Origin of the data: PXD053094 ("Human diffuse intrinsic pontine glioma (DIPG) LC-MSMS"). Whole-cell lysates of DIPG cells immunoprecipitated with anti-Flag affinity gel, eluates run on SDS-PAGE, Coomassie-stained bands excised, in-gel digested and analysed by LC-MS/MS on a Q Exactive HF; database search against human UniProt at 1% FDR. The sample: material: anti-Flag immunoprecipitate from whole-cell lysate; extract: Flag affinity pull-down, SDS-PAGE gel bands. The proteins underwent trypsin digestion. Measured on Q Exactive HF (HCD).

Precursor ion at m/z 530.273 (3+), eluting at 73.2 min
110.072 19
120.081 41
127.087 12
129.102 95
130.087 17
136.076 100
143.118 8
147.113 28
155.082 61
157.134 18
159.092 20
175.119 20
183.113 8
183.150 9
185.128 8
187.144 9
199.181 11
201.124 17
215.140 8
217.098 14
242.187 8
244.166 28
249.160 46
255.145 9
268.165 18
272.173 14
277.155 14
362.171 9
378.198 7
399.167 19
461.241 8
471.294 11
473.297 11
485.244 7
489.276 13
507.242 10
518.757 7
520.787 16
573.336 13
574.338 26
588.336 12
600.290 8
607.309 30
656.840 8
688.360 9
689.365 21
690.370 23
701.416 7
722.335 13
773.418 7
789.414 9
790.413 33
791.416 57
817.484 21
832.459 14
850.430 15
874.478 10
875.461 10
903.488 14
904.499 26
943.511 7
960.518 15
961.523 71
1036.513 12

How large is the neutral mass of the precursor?
1587.797 Da, obtained as 3 × (m/z − 1.00728).

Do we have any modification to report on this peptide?
Negative.

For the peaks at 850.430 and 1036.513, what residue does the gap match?
Taking the difference yields 186.083, in agreement with tryptophan (W), residue mass 186.079.

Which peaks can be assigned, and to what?
y1 +K 147.11
y5 607.31
y6 +D 722.34
y7 +K 850.43
y8 +W 1036.51
y8++ 518.76
y9++ +Y 600.29
b2 +YL 277.16
y1-H2O 129.10
y1-NH3 130.09
y2-NH3 201.12
a2 249.16
imm. Y 136.08
imm. W 159.09

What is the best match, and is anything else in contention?
YLLYWKDPEYAK
Est. probability: 99%